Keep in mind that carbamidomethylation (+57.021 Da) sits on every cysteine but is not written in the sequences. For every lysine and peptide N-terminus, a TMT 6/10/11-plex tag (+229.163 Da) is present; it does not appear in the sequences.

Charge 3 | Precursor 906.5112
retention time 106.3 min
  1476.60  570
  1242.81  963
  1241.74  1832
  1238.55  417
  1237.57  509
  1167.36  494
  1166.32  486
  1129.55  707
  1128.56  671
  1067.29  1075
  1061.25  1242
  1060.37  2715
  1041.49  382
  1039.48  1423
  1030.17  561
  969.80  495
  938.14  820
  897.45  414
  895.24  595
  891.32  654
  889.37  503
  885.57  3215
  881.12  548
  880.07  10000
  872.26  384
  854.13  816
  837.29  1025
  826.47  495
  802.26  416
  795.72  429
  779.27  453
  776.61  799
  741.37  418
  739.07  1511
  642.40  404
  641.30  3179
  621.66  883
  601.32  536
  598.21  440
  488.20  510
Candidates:
* GQLLPPPPVLPAAAVETPDHAELR - 0.90
PTMs: only the fixed ones
Formula: C121[13C]4H202N31[15N]O35
Calculated mass: 2716.5115 Da
Mass error: +0.1 ppm
Explained intensity: 33%
Cleavages seen: 8 of 23
From protein: MAM domain-containing glycosylphosphatidylinositol anchor protein 1 (Mdga1, Q0PMG2)
Protein's organism: Mus musculus
Measured neutral mass: 2716.512 Da
Stretches of unproven order: G1-L4, P5-V9, P11-A13, E16-T17, P18-H20, A21-R24
Assigned peaks: 488.20: y4, 837.29: y7 +PDH, 1067.29: y9 +ET, 1166.32: y10 +V, 1237.57: y11 +A, 1476.60: y14 +PAA, 739.07: y14 2+, 1039.48: y20 2+, 641.30: b4, 1128.56: b9, 1241.74: b10 +L, 642.40: b4 isotope, 1238.55: y11 isotope, 1242.81: b10 isotope

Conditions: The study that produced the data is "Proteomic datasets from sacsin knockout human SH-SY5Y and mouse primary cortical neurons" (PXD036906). Sampled organism(s): Mus musculus. Enzyme: trypsin. Fragmentation | CID. Fragment tolerance: 0.5 m/z.